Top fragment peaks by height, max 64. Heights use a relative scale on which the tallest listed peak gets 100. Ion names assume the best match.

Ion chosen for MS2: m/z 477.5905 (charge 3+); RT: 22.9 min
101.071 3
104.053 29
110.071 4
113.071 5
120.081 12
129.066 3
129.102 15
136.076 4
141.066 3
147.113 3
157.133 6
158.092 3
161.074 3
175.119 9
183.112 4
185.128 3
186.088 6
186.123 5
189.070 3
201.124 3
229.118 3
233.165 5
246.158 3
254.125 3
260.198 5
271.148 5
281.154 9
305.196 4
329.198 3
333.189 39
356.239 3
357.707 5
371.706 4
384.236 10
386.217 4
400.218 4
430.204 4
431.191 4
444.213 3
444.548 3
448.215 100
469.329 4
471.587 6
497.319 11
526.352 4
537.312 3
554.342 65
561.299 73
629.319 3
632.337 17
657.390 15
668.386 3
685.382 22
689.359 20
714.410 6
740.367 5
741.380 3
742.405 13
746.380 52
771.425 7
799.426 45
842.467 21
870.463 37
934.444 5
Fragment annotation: y1 (175.119), y2 (246.158), y3 (333.189), y4 (448.215), y5 (561.299), y5^2 (281.154), y6 (632.337), y7 (689.359), y8 (746.380), y10 (934.444), b2 (271.148), b3 (384.236), b4 (497.319), b5 (554.342), b6 (685.382), b7 (742.405), b7^2 (371.706), b8 (799.426), b8^2 (400.218), b9 (870.463), y1-NH3 (158.092), y4-H2O (430.204), y4-NH3 (431.191), b2-NH3 (254.125), b5-NH3 (537.312), a3 (356.239), a6 (657.390), a7 (714.410), a8 (771.425), a9 (842.467), prec-H2O^3 (471.587), int. GA-CO (101.071), int. GA (129.066), int. AL-CO (157.133), int. GM-CO (161.074), int. AL (185.128), int. GGA (186.088), int. GM (189.070), int. LD-CO (201.124), int. LD (229.118), imm M (104.053)
Suggested sequence: NRIIGMGGALDSAR (confident, 99%)
Formula: C58H103N21O19S
Cleavages seen: 12 of 13
Source protein: Malate dehydrogenase (mdh, F0RGC3)
Location: 138-151
Neutral mass: 1429.750 Da
Stretches of unproven order: N1-R2

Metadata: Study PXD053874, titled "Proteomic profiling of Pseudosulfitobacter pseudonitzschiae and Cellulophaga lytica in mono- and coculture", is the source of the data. The study's record names Cellulophaga lytica and Pseudosulfitobacter pseudonitzschiae. Sample conditions: material: cells from agar colonies; medium: RMAR agar (1.2% agar). Protein cleavage by trypsin. The fragmentation method was HCD, and the measurements were made on Orbitrap Exploris 480.